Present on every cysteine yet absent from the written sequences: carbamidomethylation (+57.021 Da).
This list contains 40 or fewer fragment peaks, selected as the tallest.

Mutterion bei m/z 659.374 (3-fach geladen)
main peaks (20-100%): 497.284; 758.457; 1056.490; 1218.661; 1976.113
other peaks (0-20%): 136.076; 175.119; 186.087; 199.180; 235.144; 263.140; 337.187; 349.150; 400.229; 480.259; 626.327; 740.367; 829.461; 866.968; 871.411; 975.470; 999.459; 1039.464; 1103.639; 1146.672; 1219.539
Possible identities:
1. LIPRPARPSDDPPLYLR 60%
Marked peaks: 175.119 [y1] | 758.457 [y6] | 1103.639 [b10] | 1218.661 [b11] | 866.968 [y15-NH3++] | 199.180 [a2] | 1976.113 [precursor] | 136.076 [imm Y]

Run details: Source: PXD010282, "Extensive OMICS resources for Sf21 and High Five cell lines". Organisms in this study: Spodoptera frugiperda and Trichoplusia ni. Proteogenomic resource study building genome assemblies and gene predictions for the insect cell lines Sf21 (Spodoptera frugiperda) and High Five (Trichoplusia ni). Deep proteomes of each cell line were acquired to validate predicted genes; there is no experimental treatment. Conditions of this sample: strain: High Five; material: cells; extract: tryptic peptides, high pH reversed-phase prefractionated; method: MaxQuant Andromeda peak list, HCD FTMS. The proteins had been digested by trypsin. Peaks come from MaxQuant's processed lists, in which most multiply charged fragments are given as 1+.